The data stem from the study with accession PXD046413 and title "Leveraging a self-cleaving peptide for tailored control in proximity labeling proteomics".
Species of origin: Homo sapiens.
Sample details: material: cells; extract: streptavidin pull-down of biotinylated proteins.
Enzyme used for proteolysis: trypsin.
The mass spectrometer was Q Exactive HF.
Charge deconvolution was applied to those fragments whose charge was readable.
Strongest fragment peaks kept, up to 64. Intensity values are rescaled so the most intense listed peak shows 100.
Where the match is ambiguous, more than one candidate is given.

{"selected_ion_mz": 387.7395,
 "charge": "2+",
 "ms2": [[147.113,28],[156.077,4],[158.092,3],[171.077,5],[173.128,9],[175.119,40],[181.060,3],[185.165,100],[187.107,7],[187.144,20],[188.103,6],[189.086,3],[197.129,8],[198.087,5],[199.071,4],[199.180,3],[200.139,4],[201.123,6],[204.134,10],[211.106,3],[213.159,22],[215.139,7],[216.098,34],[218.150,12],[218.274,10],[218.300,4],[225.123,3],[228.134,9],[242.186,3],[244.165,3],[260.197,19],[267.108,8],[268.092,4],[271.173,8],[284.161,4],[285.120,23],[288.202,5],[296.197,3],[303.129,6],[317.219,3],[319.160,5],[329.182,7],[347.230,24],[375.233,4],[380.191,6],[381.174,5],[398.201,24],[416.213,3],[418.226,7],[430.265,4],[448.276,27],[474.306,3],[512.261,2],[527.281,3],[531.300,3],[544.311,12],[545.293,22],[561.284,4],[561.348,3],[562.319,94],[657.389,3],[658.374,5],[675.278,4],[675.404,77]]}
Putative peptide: VLNTSLK (99%)
PTMs: none
Chemical formula: C34H63N9O11
Matched intensity: 69%
Protein's organism: Homo sapiens
Measured neutral mass: 773.464 Da
Assigned peaks: 147.113 is y1, 171.077 is int TS-H2O, 173.128 is int SL-CO, 185.165 is a2, 188.103 is int NT-CO, 189.086 is int TS, 198.087 is int NT-H2O, 200.139 is int LN-CO, 201.123 is int SL, 213.159 is b2, 216.098 is int NT, 228.134 is int LN, 242.186 is y2-H2O, 260.197 is y2, 285.120 is int NTS-H2O, 303.129 is int NTS, 329.182 is int LNT, 347.230 is y3, 416.213 is int LNTS, 430.265 is y4-H2O, 448.276 is y4, 544.311 is y5-H2O, 545.293 is y5-NH3, 562.319 is y5, 657.389 is y6-H2O, 658.374 is y6-NH3, 675.404 is y6